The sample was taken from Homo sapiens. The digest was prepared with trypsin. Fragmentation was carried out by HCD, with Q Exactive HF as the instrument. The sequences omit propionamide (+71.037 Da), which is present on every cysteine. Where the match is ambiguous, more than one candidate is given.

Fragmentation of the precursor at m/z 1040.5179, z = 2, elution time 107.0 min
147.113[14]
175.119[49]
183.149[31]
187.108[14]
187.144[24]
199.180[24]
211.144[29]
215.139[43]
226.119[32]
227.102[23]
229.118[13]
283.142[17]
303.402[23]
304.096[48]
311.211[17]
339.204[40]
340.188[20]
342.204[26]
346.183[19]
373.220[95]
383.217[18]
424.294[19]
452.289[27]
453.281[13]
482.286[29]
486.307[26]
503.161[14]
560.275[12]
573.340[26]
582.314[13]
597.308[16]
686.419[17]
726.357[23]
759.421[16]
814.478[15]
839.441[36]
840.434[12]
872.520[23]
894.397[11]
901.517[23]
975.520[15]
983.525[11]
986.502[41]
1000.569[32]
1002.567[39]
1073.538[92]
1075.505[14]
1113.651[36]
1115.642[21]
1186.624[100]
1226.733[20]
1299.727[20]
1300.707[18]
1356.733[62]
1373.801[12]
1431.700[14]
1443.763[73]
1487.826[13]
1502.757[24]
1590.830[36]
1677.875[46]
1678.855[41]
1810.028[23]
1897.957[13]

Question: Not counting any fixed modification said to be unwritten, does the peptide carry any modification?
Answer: No modification to report.

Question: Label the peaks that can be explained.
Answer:
y10	1186.624
y9	1073.538
y13	1443.763
y12	1356.733
y1	175.119
b3	304.096
y15	1677.875
y8	986.502
y14	1590.830
y7	839.441
y4	482.286
y6	726.357
y11	1299.727
y3	383.217
y5	597.308
b9	894.397

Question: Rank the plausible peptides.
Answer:
1. GMDVSFSGILSFIEDVAHR (prob. 99%)

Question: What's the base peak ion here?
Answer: The ion observed at m/z 1186.624 is y10. It represents the last 10 residues (LSFIEDVAHR), charge 1+.

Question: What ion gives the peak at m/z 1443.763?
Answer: The peak at m/z 1443.763 is the ion y13, which here means the last 13 residues (SGILSFIEDVAHR), charge 1+.